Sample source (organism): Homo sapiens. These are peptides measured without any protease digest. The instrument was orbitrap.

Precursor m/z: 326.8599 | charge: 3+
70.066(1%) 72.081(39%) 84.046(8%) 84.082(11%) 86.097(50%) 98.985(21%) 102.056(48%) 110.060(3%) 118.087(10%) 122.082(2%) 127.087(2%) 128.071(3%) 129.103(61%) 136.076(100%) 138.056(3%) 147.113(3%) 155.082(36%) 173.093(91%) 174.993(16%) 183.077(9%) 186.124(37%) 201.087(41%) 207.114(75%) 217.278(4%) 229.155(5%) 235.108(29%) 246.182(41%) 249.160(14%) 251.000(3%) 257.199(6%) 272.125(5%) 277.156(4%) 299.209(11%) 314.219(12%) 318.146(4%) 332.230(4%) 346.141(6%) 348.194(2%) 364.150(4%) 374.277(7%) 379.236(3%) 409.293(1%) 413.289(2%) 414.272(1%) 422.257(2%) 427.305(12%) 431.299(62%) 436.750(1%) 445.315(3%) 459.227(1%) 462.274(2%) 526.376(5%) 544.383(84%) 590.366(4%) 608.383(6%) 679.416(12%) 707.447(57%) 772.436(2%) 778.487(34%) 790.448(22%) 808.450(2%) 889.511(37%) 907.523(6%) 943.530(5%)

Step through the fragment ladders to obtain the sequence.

The precursor, m/z 326.8599 with charge state 3+, has neutral mass 977.558 Da.

Stepping through the y ions from the C-terminus, beginning from water plus a proton (19.018):
y1 118.087: +99.069 = V
y2 246.182: +128.095 = K
y3 374.277: +128.095 = K
y4 431.299: +57.022 = G
y5 544.383: +113.084 = L/I
y6 707.447: +163.064 = Y
y7 778.487: +71.040 = A
y8 907.523: +129.036 = E
Remaining mass between the last y ion and MH+: 71.04 = A

b fragments, read from the N-terminus, starting with one proton (1.007):
b2 201.087: +200.080 = a gap consistent with A + E, or C + P
b3 272.125: +71.038 = A

Match: AEAYLGKKV, calculated mass 977.555 Da. The masses do not tell L from I, so that choice is not read from the ladders.

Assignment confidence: near certain, 99%
Marked peaks:
136.076,Imm-Y
173.093,a2
544.383,y5
207.114,int AY-CO
431.299,y4
707.447,y6
86.097,Imm-L/I
102.056,Imm-E
246.182,y2
201.087,b2
72.081,Imm-V
186.124,int GK
889.511,y8-H2O
778.487,y7
235.108,int AY
249.160,int YL-CO
314.219,int GKK
427.305,int LGKK
84.082,Imm-K-NH3
299.209,int LGK
118.087,y1
183.077,b2-H2O
84.046,Imm-E-H2O
374.277,y3
907.523,y8
346.141,int EAY-H2O
257.199,int KK
272.125,b3
229.155,y2-NH3
277.156,int YL
364.150,int EAY
462.274,int YLGK
413.289,y4-H2O
348.194,int AYL
414.272,y4-NH3